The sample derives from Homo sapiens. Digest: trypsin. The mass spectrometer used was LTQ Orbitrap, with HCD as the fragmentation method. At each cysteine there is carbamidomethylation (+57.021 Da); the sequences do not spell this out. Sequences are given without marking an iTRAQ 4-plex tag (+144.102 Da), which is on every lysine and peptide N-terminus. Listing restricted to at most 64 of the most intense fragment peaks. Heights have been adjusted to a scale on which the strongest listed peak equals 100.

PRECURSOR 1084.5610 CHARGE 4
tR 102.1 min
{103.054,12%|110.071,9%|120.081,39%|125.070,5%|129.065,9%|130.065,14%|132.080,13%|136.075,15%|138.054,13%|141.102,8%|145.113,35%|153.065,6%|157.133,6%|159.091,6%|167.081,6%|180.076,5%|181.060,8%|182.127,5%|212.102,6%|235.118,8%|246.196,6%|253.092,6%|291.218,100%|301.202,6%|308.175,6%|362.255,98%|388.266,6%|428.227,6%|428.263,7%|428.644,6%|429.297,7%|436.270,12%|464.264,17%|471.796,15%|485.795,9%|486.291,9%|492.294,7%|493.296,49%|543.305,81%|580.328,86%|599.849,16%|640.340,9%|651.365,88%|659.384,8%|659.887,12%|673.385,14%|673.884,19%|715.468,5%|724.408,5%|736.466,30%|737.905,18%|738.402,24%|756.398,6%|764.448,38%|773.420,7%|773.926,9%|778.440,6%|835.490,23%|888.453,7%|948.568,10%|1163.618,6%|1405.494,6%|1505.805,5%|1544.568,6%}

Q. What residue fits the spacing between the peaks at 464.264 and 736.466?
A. The match is lysine (K) with an iTRAQ 4-plex tag: gap 272.202, residue mass 272.197.

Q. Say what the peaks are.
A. 291.218 y1, 362.255 y2, 651.365 y5, 580.328 y4, 543.305 b7++, 493.296 y3, 120.081 immonium F, 764.448 y6, 736.466 b4, 738.402 b10++ 13C, 835.490 y7, 673.884 b9++ 13C, 737.905 b10++, 464.264 b3, 599.849 b8++, 136.075 immonium Y, 673.385 b9++, 436.270 a3, 948.568 y8, 110.071 immonium H, 485.795 b6++, 773.926 b11++ 13C, 235.118 internal-PH, 429.297 internal-GVK, 773.420 b11++, 308.175 b1

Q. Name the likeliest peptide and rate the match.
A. {"YGVKPHDIFEANDLFENTNHTQVQSTLLALASMAK": "very high, 99%"}

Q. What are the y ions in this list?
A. y1, y2, y3, y4, y5, y6, y7 and y8.

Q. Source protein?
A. Calponin-1 (CNN1, P51911), residues 98 to 132.